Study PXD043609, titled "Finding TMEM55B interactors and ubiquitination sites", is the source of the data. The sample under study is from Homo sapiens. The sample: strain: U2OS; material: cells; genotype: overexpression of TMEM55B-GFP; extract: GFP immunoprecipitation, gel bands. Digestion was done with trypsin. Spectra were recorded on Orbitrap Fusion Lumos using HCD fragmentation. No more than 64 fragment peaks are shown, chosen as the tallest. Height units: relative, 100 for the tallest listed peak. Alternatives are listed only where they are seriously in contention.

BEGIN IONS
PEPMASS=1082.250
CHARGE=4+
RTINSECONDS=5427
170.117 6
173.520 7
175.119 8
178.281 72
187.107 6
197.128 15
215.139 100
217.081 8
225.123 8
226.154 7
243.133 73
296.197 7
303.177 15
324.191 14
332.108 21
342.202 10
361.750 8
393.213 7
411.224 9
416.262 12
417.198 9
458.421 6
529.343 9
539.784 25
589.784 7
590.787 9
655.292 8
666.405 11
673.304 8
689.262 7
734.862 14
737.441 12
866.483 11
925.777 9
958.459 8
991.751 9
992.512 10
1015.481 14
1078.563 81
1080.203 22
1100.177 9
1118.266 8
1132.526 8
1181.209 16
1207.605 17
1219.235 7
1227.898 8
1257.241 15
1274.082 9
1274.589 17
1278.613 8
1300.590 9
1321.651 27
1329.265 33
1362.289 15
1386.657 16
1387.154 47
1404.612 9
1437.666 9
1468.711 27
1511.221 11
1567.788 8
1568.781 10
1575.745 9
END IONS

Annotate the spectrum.
y1	175.119
internal VS	187.107
a2	215.139
internal SE	217.081
b2-H2O	225.123
internal PK	226.154
b2	243.133
y2	303.177
b3-H2O	324.191
internal SED	332.108
b3	342.202
b4-H2O	411.224
y3	416.262
y4	529.343
y9^2+	539.784
b6-H2O	655.292
y5	666.405
b6	673.304
y12^2+	734.862
y6	737.441
y7	866.483
y24^3+	958.459
y9	1078.563
y10	1207.605
y21^2+	1274.082
y21^2+ 13C	1274.589
y11	1321.651
y23^2+	1386.657
y23^2+ 13C	1387.154
y12	1468.711
y13	1567.788
y13 13C	1568.781

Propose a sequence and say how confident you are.
  EIVSEDIEDFEFTPKPEYEGPFC[Carbamidomethyl]VFNEPDEAHLIQR: 99%

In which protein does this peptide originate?
DNA polymerase epsilon catalytic subunit A (POLE, Q07864), residues 311 to 346.